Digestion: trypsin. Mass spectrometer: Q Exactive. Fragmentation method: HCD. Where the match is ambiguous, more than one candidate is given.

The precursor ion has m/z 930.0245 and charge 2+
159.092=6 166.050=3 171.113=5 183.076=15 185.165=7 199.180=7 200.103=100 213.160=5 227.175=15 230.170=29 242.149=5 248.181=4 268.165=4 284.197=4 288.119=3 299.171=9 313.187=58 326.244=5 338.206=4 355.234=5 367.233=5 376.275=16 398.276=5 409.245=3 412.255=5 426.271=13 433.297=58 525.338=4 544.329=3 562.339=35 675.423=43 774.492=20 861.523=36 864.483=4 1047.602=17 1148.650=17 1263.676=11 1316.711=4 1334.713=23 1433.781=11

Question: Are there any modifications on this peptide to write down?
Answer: Yes, the peptide carries a TMT 6/10/11-plex tag on K15.

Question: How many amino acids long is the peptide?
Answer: The peptide is 15 residues long.

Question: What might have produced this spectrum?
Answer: AQILVADTWSVLEGK[TMT6plex] (99%)

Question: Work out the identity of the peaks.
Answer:
m/z 159.092: imm(W)
m/z 171.113: int. VA
m/z 183.076: b2-NH3
m/z 185.165: int. LV-CO
m/z 199.180: int. IL-CO
m/z 200.103: b2
m/z 213.160: int. LV
m/z 227.175: int. IL
m/z 230.170: whole tag
m/z 242.149: int. QI
m/z 284.197: int. LVA
m/z 288.119: int. ADT
m/z 313.187: b3
m/z 326.244: int. ILV
m/z 355.234: int. QIL
m/z 376.275: y1
m/z 398.276: a4
m/z 409.245: b4-NH3
m/z 426.271: b4
m/z 433.297: y2
m/z 525.338: b5
m/z 544.329: y3-H2O
m/z 562.339: y3
m/z 675.423: y4
m/z 774.492: y5
m/z 861.523: y6
m/z 1047.602: y7
m/z 1148.650: y8
m/z 1263.676: y9
m/z 1316.711: y10-H2O
m/z 1334.713: y10
m/z 1433.781: y11

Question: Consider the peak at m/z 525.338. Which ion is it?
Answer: The m/z 525.338 peak is b5, meaning the first 5 residues (AQILV), charge 1+.

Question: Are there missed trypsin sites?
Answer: The peptide contains none.

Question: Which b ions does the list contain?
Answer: b2, b3, b4 and b5.

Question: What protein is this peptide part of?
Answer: Queuosine 5'-phosphate N-glycosylase/hydrolase (QNG1, Q5T6V5), residues 209 to 223.